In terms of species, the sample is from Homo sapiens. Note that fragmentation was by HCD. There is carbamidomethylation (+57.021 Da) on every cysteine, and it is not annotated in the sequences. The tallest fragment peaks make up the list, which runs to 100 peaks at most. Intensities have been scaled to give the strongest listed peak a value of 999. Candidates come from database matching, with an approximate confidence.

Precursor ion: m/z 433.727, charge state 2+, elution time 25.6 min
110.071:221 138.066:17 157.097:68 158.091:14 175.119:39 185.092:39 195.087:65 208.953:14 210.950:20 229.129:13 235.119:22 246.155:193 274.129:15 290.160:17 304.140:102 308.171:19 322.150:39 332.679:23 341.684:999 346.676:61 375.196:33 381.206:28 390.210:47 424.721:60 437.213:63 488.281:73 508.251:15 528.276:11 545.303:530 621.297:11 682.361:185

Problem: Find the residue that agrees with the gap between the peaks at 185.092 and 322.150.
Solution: The two peaks differ by 137.058; this matches histidine (H), residue mass 137.059.

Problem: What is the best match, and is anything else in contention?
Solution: SPHGLEAR
Confidence: 0.99
Alternative assignments: nothing close

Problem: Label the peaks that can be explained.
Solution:
110.071,imm. H
157.097,a(2)
158.091,y(1)-NH3
175.119,y(1)
185.092,b(2)
195.087,int HG
229.129,y(2)-NH3
235.119,int PH
246.155,y(2)
304.140,b(3)-H2O
308.171,int HGL
322.150,b(3)
332.679,y(6)-H2O++
341.684,y(6)++
375.196,y(3)
381.206,y(7)-H2O++
390.210,y(7)++
424.721,precursor-H2O++
437.213,int HGLE
488.281,y(4)
528.276,y(5)-NH3
545.303,y(5)
621.297,b(6)
682.361,y(6)

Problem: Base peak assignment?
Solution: m/z 341.684 is due to y(6)++, that is, the last 6 residues (HGLEAR), charge 2+.

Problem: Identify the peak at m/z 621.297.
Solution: m/z 621.297: b(6), the first 6 residues (SPHGLE), charge 1+.

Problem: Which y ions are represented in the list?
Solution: y1, y2, y3, y4, y5, y6 and y7.